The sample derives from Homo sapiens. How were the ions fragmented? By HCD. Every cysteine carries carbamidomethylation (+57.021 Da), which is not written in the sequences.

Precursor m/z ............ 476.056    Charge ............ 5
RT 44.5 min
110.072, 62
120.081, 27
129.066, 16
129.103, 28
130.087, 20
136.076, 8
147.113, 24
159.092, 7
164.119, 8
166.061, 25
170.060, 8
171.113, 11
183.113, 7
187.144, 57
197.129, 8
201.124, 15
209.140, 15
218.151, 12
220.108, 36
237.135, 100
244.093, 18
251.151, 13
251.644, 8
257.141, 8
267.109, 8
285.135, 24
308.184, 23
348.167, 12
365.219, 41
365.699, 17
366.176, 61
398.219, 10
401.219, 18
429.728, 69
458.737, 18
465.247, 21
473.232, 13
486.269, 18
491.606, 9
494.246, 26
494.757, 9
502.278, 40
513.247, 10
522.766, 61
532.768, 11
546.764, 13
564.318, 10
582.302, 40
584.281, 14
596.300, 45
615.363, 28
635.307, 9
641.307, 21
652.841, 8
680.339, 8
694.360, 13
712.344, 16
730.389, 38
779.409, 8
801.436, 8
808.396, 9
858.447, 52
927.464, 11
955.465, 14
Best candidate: VHEVVTNHAGFLTIGADLHFAK, probability 99%
Chemical formula: C109H166N30O30 | Theoretical neutral mass: 2375.2386 Da | Taxon: Homo sapiens | Residues whose order the peaks leave open: V1-H2, T6-N7, A9-G10
Matched peaks: H immonium (110.072), F immonium (120.081), internal AG (129.066), y1-H2O (129.103), y1-NH3 (130.087), y1 (147.113), internal IG (171.113), y3^2+ (183.113), y2-NH3 (201.124), a2 (209.140), y2 (218.151), b2 (237.135), internal GAD (244.093), internal LH (251.151), y4^2+ (251.644), internal HF-CO (257.141), internal HE (267.109), internal HF (285.135), y5^2+ (308.184), b3-H2O (348.167), y3 (365.219), y6^2+ (365.699), b3 (366.176), internal LHF (398.219), y7^2+ (401.219), y8^2+ (429.728), b8^2+ (458.737), b4 (465.247), y9^2+ (486.269), y4 (502.278), internal DLHF (513.247), b10^2+ (522.766), b5 (564.318), b11^2+ (596.300), y5 (615.363), b12^2+ (652.841), b13-H2O^2+ (694.360), y6 (730.389), b7 (779.409), y7 (801.436), y8 (858.447)